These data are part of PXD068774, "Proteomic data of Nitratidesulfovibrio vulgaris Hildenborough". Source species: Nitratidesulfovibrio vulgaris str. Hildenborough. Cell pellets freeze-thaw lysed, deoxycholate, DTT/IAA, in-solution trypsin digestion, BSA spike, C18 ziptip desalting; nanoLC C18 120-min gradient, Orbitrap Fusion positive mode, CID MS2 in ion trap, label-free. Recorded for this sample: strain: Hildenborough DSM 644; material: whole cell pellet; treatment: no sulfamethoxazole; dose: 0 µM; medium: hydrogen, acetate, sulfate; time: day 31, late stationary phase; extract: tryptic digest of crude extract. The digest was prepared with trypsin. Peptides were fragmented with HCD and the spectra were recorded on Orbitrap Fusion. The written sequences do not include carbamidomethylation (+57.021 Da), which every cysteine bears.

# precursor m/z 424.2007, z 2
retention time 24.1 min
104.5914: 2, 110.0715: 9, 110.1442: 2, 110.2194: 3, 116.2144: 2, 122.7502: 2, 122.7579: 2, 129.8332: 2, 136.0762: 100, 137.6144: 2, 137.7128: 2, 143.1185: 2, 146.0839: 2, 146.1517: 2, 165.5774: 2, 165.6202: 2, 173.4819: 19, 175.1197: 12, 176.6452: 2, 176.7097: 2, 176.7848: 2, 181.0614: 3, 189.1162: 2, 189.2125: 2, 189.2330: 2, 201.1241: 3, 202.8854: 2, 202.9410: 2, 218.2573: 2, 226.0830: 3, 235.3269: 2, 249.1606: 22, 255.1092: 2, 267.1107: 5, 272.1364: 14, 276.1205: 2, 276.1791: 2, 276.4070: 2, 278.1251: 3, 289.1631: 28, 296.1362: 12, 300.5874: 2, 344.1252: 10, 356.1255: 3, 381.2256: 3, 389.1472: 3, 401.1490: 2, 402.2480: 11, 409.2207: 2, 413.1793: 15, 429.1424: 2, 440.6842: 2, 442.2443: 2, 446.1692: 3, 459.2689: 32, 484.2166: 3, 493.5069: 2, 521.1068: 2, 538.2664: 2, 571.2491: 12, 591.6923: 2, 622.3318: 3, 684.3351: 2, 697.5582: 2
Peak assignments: 276.1205 [y2 +EQ]; 413.1793 [y3 +H]; 484.2166 [y4 +A]; 571.2491 [y5 +S]; 684.3351 [y6 +L]; 249.1606 [a2]; 201.1241 [int LS]; 267.1107 [int HE]; 278.1251 [int SAH-H2O]; 296.1362 [int SAH]; 409.2207 [int LSAH]; 110.0715 [imm. H]; 136.0762 [imm. Y]
Assignment: YLSAHEQ, more likely than not, 75%
Observed mass: 846.387 Da